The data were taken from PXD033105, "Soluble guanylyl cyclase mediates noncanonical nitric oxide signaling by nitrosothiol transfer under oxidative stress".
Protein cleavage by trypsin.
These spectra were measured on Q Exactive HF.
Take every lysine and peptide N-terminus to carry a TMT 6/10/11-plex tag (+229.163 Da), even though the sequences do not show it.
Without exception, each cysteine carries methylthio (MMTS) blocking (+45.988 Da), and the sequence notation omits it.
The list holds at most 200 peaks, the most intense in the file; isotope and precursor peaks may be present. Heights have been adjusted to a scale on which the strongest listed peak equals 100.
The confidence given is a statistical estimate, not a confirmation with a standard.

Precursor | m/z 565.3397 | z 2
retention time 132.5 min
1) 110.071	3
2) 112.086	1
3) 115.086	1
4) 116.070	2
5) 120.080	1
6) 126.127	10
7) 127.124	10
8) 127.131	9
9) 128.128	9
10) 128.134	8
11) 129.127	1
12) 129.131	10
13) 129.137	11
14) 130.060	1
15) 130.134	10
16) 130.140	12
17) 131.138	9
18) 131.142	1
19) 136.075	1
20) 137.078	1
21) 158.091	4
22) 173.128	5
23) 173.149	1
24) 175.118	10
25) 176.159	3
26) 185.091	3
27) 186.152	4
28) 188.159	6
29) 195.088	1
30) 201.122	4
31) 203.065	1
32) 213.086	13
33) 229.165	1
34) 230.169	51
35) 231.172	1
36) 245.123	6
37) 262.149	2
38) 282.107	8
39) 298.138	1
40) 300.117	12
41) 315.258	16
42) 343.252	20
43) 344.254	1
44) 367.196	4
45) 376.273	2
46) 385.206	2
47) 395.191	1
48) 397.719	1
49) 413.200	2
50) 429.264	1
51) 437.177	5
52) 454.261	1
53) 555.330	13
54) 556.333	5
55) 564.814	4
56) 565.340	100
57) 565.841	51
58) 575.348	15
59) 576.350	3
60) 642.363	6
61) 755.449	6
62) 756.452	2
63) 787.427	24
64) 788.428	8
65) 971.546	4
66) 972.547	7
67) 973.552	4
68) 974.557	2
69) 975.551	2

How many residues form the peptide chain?
8 residues.

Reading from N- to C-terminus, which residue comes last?
Arginine [R].

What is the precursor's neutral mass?
By the relation M = (m/z − 1.00728) × 2, M is 1128.665 Da.

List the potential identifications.
IPDSIISR
Estimated probability: 99%
Not ruled out: none found

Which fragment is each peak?
565.34: precursor++, 565.84: precursor++ isotope, 230.17: tag ion, 787.43: y7+, 343.25: b1+, 315.26: a1+, 575.35: y5+, 555.33: b3+, 213.09: PD internal, 300.12: PDS internal, 130.14: reporter, 129.14: reporter, 175.12: y1+, 129.13: reporter, 130.13: reporter, 126.13: reporter, 127.12: reporter, 131.14: reporter, 127.13: reporter, 128.13: reporter, 788.43: y7+ isotope, 282.11: PDS-H2O internal, 128.13: reporter, 245.12: y2-NH3+, 755.45: b5+, 642.36: b4+, 173.13: SI-CO internal, 556.33: b3+ isotope, 201.12: SI internal, 158.09: y1-NH3+, 185.09: PD-CO internal, 576.35: y5+ isotope, 413.20: PDSI internal, 262.15: y2+, 756.45: b5+ isotope, 112.09: imm(R-NH3), 344.25: b1+ isotope, 231.17: tag ion isotope, 203.07: DS internal, 131.14: reporter, 129.13: reporter

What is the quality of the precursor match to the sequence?
The calculated m/z equals 565.3426; accordingly, the error equals -5.1 ppm.

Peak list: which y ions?
y1, y2, y5 and y7.

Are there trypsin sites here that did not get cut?
None present.